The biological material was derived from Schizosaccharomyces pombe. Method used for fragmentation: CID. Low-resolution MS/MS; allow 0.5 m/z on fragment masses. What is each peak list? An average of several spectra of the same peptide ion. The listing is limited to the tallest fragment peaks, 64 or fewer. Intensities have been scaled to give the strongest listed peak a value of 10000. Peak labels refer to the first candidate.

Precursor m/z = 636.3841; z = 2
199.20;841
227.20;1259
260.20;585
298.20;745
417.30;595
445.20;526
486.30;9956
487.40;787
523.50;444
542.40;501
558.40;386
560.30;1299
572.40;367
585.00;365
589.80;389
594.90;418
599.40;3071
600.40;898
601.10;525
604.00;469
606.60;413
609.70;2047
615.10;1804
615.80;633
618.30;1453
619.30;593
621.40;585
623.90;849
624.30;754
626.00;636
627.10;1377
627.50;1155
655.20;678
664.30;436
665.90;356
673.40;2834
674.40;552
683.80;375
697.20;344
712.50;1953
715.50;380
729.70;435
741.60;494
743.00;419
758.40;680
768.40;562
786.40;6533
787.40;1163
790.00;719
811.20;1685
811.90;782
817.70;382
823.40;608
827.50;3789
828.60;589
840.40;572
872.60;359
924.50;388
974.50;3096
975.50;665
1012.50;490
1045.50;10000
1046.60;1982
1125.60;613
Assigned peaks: y2 at 260.20 | y4 at 486.30 | y5 at 599.40 | y6 at 712.50 | y7 at 827.50 | y8 at 974.50 | y9 at 1045.50 | y9^2 at 523.50 | b2 at 227.20 | b3 at 298.20 | b4 at 445.20 | b5 at 560.30 | b6 at 673.40 | b7 at 786.40 | b9 at 1012.50 | b10 at 1125.60 | b5-H2O at 542.40 | b7-H2O at 768.40 | a2 at 199.20 | a4 at 417.30 | p-H2O^2 at 627.50 | y4 M+1 at 487.40 | y5 M+1 at 600.40 | b6 M+1 at 674.40 | b7 M+1 at 787.40 | y7 M+1 at 828.60 | y8 M+1 at 975.50 | y9 M+1 at 1046.60
Possible peptides: {"LIAFDIIPELK": "99%"}
PTMs: none
Elemental formula: C62H102N12O16
Intensity explained: 70%
Protein match: Signal recognition particle subunit srp68 (srp68, O74436)
Protein positions: 477-487